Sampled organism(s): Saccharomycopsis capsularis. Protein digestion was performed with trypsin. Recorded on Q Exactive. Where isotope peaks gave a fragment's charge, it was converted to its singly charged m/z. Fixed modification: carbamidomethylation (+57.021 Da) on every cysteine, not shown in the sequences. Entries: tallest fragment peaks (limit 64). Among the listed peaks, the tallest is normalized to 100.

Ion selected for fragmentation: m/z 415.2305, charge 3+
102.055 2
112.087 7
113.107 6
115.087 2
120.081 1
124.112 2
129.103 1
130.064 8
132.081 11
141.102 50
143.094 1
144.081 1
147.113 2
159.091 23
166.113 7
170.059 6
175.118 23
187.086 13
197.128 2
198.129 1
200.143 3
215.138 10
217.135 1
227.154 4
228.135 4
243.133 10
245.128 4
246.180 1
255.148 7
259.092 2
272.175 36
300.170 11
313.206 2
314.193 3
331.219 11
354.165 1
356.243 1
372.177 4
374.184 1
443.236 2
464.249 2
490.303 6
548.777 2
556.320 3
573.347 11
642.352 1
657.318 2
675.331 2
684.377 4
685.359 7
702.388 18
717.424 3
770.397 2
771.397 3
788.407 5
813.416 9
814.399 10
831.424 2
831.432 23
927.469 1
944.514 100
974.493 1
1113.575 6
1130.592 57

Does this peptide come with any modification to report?
No modification to report.

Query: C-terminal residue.
Arginine [R].

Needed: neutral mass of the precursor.
It is 1242.670 Da, since (m/z − 1.00728) × 3 gives that value.

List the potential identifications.
1. LWIEELERR, 0.99

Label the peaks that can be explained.
102.055 (immonium E); 112.087 (immonium R-NH3); 159.091 (immonium W); 166.113 (y2^2); 175.118 (y1); 215.138 (internal IE-CO); 243.133 (internal IE); 259.092 (internal EE); 272.175 (a2); 300.170 (b2); 313.206 (y2-H2O); 314.193 (y2-NH3); 331.219 (y2); 354.165 (internal IEE-H2O); 372.177 (internal IEE); 443.236 (y3-NH3); 464.249 (y7-NH3^2); 556.320 (y4-NH3); 573.347 (y4); 684.377 (y5-H2O); 685.359 (y5-NH3); 702.388 (y5); 813.416 (y6-H2O); 814.399 (y6-NH3); 831.432 (y6); 944.514 (y7); 1113.575 (y8-NH3); 1130.592 (y8)

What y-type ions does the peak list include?
y1, y2, y4, y5, y6, y7 and y8.